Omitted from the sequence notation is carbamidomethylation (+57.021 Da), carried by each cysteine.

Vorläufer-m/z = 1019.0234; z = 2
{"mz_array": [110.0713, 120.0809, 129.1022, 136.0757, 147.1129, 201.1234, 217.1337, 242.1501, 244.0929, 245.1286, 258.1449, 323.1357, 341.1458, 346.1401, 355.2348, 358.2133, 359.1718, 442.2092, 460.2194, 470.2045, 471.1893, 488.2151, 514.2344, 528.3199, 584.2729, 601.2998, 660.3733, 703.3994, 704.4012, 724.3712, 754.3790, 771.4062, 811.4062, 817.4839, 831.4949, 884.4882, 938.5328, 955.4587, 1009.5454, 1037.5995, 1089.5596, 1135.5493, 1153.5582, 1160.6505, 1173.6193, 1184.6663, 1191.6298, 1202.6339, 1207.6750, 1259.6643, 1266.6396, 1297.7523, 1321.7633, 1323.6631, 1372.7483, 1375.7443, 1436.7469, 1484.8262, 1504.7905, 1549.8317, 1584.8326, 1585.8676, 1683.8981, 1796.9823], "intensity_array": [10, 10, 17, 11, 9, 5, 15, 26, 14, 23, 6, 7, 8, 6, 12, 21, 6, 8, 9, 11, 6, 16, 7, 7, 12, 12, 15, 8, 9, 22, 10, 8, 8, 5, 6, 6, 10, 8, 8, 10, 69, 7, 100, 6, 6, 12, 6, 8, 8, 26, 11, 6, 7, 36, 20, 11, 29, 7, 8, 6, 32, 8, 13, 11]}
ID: ENPFILGLPTGSSPIGM[+15.9949]YK (near certain)
PTMs: oxidation on M17; Molecular formula: C93H145N21O28S; Monoisotopic mass: 2036.0289 Da; Share of listed intensity explained: 69%; Precursor neutral mass: 2036.032 Da; Order not shown by the fragments: E1-N2, P9-T10, G11-S12, P14-I15, G16-Y18
Peak identities: {"y1": 147.1129, "y4": 514.2344, "y6": 724.3712, "y7": 811.4062, "y9": 955.4587, "y11": 1153.5582, "y12": 1266.6396, "y13": 1323.6631, "y14": 1436.7469, "y15": 1549.8317, "b2": 244.0929, "b3": 341.1458, "b4": 488.2151, "b5": 601.2998, "b7": 771.4062, "b8": 884.4882, "y1-H2O": 129.1022, "y6-CH4SO": 660.3733, "y11-CH4SO": 1089.5596, "y11-H2O": 1135.5493, "y12-CH4SO": 1202.6339, "y13-CH4SO": 1259.6643, "y14-CH4SO": 1372.7483, "b3-H2O": 323.1357, "b4-H2O": 470.2045, "b4-NH3": 471.1893, "b5-NH3": 584.2729, "b7-NH3": 754.3790, "a4": 460.2194, "int(PF-CO)": 217.1337, "int(PF)": 245.1286, "int(PFI)": 358.2133, "int(NPF)": 359.1718, "int(PFILG)": 528.3199, "F immonium": 120.0809, "Y immonium": 136.0757}

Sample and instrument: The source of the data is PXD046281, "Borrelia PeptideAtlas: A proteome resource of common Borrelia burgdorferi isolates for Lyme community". Species sampled: Borreliella burgdorferi. Sample conditions: run type: fraction series; strain: B31-5A4; extract: total proteome, high pH reversed-phase fractionation; fraction: fraction 12.